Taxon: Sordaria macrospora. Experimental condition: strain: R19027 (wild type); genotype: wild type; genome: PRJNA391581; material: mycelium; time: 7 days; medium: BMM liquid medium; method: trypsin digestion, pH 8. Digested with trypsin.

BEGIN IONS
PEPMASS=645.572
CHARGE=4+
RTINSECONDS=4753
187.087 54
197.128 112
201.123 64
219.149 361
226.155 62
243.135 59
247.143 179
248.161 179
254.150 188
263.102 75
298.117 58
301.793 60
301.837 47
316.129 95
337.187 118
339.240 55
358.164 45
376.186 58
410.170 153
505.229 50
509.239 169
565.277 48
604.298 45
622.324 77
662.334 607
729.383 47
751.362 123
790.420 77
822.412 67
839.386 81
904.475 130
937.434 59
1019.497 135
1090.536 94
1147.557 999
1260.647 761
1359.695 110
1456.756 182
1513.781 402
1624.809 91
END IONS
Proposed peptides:
#1 VFFDIEWEGPVLGAN(+0.98)NKPTSETK (confidence 95%)
PTMs: deamidation on N15
Molecular formula: C118H175N27O38
Theoretical neutral mass: 2578.2591 Da
Matched intensity: 89%
Source protein: Peptidyl-prolyl cis-trans isomerase (SMACR_01404, A0A8S8ZUD7)
Location: 47-69
Protein's organism: Sordaria macrospora
Residues whose order the peaks leave open: V1-F2, F3-D4, T19-E21, T22-K23
Ion assignments: 197.128 (internal-PV); 219.149 (a2); 226.155 (internal-KP); 243.135 (internal-IE); 247.143 (b2); 248.161 (y2); 254.150 (internal-GPV); 263.102 (internal-FD); 298.117 (internal-EW-18); 316.129 (internal-EW); 376.186 (internal-FDI); 410.170 (internal-FFD); 505.229 (internal-FDIE); 509.239 (b4); 565.277 (y5); 622.324 (b5); 662.334 (y6); 751.362 (b6); 790.420 (y7); 904.475 (y8); 937.434 (b7); 1019.497 (y9); 1090.536 (y10); 1147.557 (y11); 1260.647 (y12); 1359.695 (y13); 1456.756 (y14); 1513.781 (y15); 1624.809 (y16-18)